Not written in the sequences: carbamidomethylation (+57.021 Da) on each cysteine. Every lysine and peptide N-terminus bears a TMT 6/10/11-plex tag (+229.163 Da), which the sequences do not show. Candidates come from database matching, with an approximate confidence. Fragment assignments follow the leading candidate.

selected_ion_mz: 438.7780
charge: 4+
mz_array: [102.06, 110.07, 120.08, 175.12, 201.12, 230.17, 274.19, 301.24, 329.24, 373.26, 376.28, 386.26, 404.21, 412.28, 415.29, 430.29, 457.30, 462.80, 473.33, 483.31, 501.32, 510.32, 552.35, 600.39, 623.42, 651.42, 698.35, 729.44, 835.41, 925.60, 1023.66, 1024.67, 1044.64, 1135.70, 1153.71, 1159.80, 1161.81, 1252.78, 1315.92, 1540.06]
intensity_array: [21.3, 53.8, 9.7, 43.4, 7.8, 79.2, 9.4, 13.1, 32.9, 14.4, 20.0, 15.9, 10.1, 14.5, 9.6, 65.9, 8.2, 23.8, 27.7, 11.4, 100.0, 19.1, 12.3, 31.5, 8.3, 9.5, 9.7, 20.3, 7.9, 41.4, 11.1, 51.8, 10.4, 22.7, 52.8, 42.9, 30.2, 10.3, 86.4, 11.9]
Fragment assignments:
  175.12 y1 +R
  274.19 y2 +V
  373.26 y3 +V
  510.32 y4 +H
  462.80 y6++ +GK
  1023.66 y7 +V
  329.24 b1 +V
  430.29 b2 +T
  501.32 b3 +A
  600.39 b4 +V
  729.44 b5 +E
  412.28 b2-H2O
  483.31 b3-H2O
  301.24 a1
  473.33 a3
  415.29 internal GK
  552.35 internal GKH
  651.42 internal VGKH
  102.06 E immonium
  110.07 H immonium
  230.17 intact tag
Best hit: VTAVEVGKHVVR - confident
Mods: only the fixed ones
Formula: C73[13C]8H140N20[15N]2O20
Mass error: +0.3 ppm
Matched intensity: 58%
Cleavages seen: 10 of 11
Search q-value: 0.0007
Species: Homo sapiens
Stretches of unproven order: G7-K8

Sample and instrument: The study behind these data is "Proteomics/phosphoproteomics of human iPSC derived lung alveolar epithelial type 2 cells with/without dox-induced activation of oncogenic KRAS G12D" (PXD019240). The biological source of the sample is Homo sapiens. The sample: strain: iPSC line with NKX2-1 GFP and SFTPC tdTomato reporters; material: iPSC-derived alveolar epithelial type 2 cells; genotype: doxycycline-inducible KRAS G12D in AAVS1; extract: whole proteome; tmt mix: doxycycline vs vehicle. Protein cleavage by trypsin. Instrument of acquisition: Q Exactive HF-X. Fragments with a clear isotope pattern were recalculated as singly charged ions.